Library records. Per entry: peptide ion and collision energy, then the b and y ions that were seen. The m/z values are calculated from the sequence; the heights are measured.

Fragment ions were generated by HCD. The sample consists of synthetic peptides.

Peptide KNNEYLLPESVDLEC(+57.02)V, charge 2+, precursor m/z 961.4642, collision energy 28
118.086 1 y1
278.117 47 y2
357.188 1 b3
407.159 9 y3
486.231 4 b4
520.244 4 y4
594.798 1 b10^2
635.271 3 y5
649.294 7 b5
701.846 5 b12^2
758.388 3 b13^2
762.378 24 b6
821.371 2 y7
822.909 2 b14^2
875.462 100 b7
902.925 1 b15^2
950.414 1 y8
972.515 1 b8
1047.466 72 y9
1101.557 5 b9
1160.550 8 y10
1188.589 3 b10
1273.634 1 y11
1287.658 5 b11
1402.685 3 b12
1515.769 1 b13
1644.812 1 b14

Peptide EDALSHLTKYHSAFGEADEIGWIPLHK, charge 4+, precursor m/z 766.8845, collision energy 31
147.113 13 y1
245.077 10 b2
284.169 20 y7^3
284.172 20 y2
316.114 10 b3
397.256 3 y3
425.750 10 y7^2
429.198 2 b4
482.292 3 y8^2
494.309 100 y4
546.814 3 y9^2
607.393 26 y5
639.846 10 y11^2
653.289 4 b6
658.306 5 b18^3
704.367 3 y12^2
727.357 3 b13^2
766.373 34 b7
793.472 13 y6
800.891 4 b14^2
850.493 73 y7
867.421 5 b8
879.447 10 y23^3
893.923 16 b16^2
929.442 19 b17^2
986.955 42 b18^2
1051.477 53 b19^2
1108.019 5 b20^2
1136.529 14 b21^2

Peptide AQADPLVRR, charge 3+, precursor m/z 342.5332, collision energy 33
166.114 1 y2^2
175.119 15 y1
200.103 4 b2
215.648 1 y3^2
271.140 1 b3
272.190 2 y4^2
320.716 100 y5^2
331.220 1 y2
378.230 3 y6^2
386.167 1 b4
413.748 5 y7^2
430.288 4 y3
477.778 1 y8^2
543.373 4 y4
640.425 3 y5

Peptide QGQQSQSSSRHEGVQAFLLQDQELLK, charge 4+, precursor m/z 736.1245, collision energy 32
147.113 80 y1
186.087 22 b2
187.144 12 y3^2
260.197 34 y2
314.146 21 b3
373.281 20 y3
442.204 7 b4
502.324 13 y4
542.252 17 b15^3
565.931 14 b16^3
623.335 11 y16^3
630.382 24 y5
670.801 9 b12^2
699.311 26 b13^2
745.409 65 y6
748.845 48 b14^2
771.372 18 b21^3
812.875 59 b15^2
848.393 100 b16^2
873.468 69 y7
921.927 45 b17^2
978.470 20 b18^2
986.552 57 y8

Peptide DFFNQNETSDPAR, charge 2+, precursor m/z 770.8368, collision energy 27
263.103 42 b2
343.209 100 y3
410.171 15 b3
545.268 34 y5
646.315 46 y6
775.358 19 y7
889.401 60 y8
1017.460 30 y9
1131.503 54 y10

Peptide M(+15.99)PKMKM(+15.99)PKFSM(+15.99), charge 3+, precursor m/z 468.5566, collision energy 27
166.053 95 y1
245.095 3 b2
253.085 10 y2
313.154 9 y5^2
316.667 7 b5^2
386.672 8 y6^2
390.184 20 b6^2
400.154 9 y3
502.758 4 b8^2
504.231 5 b4
516.240 16 y8^2
528.249 5 y4
576.292 9 b9^2
580.287 11 y9^2
619.808 32 b10^2
625.301 100 y5
628.814 39 y10^2
632.326 46 b5
772.337 14 y6

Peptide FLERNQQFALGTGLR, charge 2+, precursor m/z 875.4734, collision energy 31
175.119 100 y1
261.160 22 b2
345.224 22 y3
503.294 63 y5
546.303 35 b4
567.788 15 b9^2
616.378 36 y6
660.346 19 b5
680.876 96 y12^2
687.415 28 y7
788.405 16 b6
788.418 16 b14^2
801.939 15 y14^2
834.483 35 y8
916.464 23 b7
962.542 33 y9
1063.532 18 b8
1090.600 23 y10
1134.569 32 b9
1204.643 45 y11
1247.653 39 b10
1405.722 15 b12
1575.828 31 b14

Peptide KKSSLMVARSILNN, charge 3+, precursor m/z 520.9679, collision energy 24
129.102 21 b2^2
133.061 53 y1
247.104 28 y2
272.676 2 b5^2
338.197 9 b6^2
360.188 8 y3
387.731 8 b7^2
423.249 3 b8^2
501.300 11 b9^2
544.345 5 b5
544.816 4 b10^2
601.358 55 b11^2
657.900 97 b12^2
675.386 6 b6
714.921 100 b13^2
716.405 8 y6
787.442 3 y7
886.510 5 y8

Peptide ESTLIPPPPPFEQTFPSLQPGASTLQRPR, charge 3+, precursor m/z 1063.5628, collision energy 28
175.119 5 y1
272.172 9 y2
318.130 10 b3
431.214 11 b4
541.807 2 y10^2
544.298 4 b5
754.421 2 y14^2
942.508 4 y17^2
1080.563 3 y19^2
1082.607 3 y10
1129.090 8 y20^2
1176.630 2 b11
1177.616 14 y21^2
1226.143 43 y22^2
1274.669 22 y23^2
1305.672 3 b12
1323.195 100 y24^2
1379.737 5 y25^2